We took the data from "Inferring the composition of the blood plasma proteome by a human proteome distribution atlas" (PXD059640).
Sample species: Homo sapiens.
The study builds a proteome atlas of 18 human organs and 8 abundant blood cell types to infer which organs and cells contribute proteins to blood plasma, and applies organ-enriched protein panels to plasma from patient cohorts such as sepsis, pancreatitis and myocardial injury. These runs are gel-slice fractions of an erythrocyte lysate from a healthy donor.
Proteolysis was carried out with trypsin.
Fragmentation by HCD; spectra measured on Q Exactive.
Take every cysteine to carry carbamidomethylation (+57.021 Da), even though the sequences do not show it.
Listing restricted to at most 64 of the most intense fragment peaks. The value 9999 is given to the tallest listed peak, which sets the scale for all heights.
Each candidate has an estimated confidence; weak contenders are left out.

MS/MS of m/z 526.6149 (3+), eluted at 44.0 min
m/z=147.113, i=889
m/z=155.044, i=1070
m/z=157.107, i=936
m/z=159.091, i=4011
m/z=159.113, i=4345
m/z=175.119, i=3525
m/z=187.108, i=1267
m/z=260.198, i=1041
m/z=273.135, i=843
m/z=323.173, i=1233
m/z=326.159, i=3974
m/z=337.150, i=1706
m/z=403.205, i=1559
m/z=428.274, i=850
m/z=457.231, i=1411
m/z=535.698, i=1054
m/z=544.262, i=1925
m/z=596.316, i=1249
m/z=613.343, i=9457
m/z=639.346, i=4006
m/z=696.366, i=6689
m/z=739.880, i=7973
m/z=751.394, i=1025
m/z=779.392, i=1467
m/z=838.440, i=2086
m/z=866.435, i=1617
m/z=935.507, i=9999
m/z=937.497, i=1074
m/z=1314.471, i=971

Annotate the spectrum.
y1-H2O = 157.11; W immonium = 159.09; a2 = 159.11; y1 = 175.12; b2 = 187.11; int. PPQ = 323.17; y3 = 403.21; int. NWR = 457.23; int. SNWR = 544.26; y5-NH3 = 596.32; y5 = 613.34; y10²⁺ = 639.35; y11²⁺ = 696.37; y12²⁺ = 739.88; y7 = 838.44; y8 = 935.51

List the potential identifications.
VSNWRPPQPINNR
Estimated confidence: confident, 99%
Alternative assignments: none

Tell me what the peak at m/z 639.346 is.
At m/z 639.346 the ion is y10²⁺, which denotes the last 10 residues (WRPPQPINNR), charge 2+.

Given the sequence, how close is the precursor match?
The m/z calculates to 526.6147, so the error is +0.4 ppm.